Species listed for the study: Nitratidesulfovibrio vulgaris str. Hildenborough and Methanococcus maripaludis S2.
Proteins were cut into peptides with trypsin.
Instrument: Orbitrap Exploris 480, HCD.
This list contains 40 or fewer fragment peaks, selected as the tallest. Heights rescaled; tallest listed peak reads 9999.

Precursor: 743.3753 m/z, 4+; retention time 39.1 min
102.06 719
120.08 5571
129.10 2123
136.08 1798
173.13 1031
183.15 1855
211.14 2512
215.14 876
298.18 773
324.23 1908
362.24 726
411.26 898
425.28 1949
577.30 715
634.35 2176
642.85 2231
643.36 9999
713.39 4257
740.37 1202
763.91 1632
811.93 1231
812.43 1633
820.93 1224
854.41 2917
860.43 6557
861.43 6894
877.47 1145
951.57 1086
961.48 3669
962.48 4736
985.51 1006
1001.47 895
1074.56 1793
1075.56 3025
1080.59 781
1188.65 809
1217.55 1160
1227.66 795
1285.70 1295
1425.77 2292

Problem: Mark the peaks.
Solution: immonium E = 102.06, immonium F = 120.08, y1-H2O+ = 129.10, immonium Y = 136.08, b2-NH3+ = 211.14, y3+ = 362.24, b5+ = 577.30, y12++ = 713.39, b6+ = 740.37, y13++ = 763.91, y14-H2O++ = 811.93, y14-H2O++ 13C = 812.43, y14++ = 820.93, b7+ = 854.41, y15++ = 877.47, y17++ = 985.51, b8+ = 1001.47, y9+ = 1080.59, b10+ = 1217.55, y10+ = 1227.66, y12+ = 1425.77

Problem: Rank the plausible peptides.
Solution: KVFDSYNFSEINTPTFESFELLSKK [0.99]
Likely also present: SLPLLTPMSEIAGR, charge 2, m/z 742.91; its peaks: b3+ = 298.18, b4+ = 411.26, y8+ = 860.43, y9+ = 961.48, y10+ = 1074.56